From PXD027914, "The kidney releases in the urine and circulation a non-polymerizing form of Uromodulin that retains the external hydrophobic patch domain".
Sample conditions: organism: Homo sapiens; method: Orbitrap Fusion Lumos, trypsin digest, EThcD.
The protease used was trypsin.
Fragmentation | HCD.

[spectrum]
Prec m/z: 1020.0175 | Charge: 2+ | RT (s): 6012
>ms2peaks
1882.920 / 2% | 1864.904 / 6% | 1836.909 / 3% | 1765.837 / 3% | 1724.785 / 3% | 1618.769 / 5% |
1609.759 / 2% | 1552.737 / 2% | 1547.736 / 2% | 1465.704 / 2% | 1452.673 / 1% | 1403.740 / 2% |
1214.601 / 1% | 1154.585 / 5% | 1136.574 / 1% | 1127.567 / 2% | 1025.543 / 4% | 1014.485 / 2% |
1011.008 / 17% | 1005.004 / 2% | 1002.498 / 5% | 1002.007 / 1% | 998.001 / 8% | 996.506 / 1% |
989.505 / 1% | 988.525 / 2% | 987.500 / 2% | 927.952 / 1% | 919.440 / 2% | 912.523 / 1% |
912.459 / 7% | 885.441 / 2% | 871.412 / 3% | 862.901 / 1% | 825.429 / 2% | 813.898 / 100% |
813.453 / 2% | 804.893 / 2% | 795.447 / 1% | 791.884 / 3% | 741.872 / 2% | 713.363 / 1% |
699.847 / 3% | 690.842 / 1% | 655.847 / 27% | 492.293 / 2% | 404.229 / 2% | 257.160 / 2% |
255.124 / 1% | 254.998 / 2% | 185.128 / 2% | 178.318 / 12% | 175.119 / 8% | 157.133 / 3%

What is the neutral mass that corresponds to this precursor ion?
2038.020 Da; that is (m/z − 1.00728) times 2.

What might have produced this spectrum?
AILDGSGDREISTTMAFVR, firm, 99%

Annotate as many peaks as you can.
157.13: a2; 175.12: y1; 185.13: b2; 257.16: y2-NH3; 404.23: y3-NH3; 492.29: y4; 655.85: y11++; 699.85: b14-H2O++; 713.36: y12++; 741.87: y13++; 804.89: y15-H2O++; 813.90: y15++; 825.43: y7; 862.90: y16-NH3++; 871.41: y16++; 885.44: b9; 912.46: y8; 919.44: y17-NH3++; 927.95: y17++; 1011.01: precursor-H2O++; 1014.49: b10; 1025.54: y9; 1127.57: b11; 1136.57: y10-H2O; 1154.59: y10; 1214.60: b12; 1465.70: y13-NH3; 1547.74: b15; 1552.74: y14-NH3; 1609.76: y15-NH3; 1618.77: b16; 1724.79: y16-NH3; 1765.84: b17; 1836.91: a18; 1864.90: b18

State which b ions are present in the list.
b2, b9, b10, b11, b12, b15, b16, b17 and b18.

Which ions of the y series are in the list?
y1, y4, y7, y8, y9, y10, y11, y12, y13, y15, y16 and y17.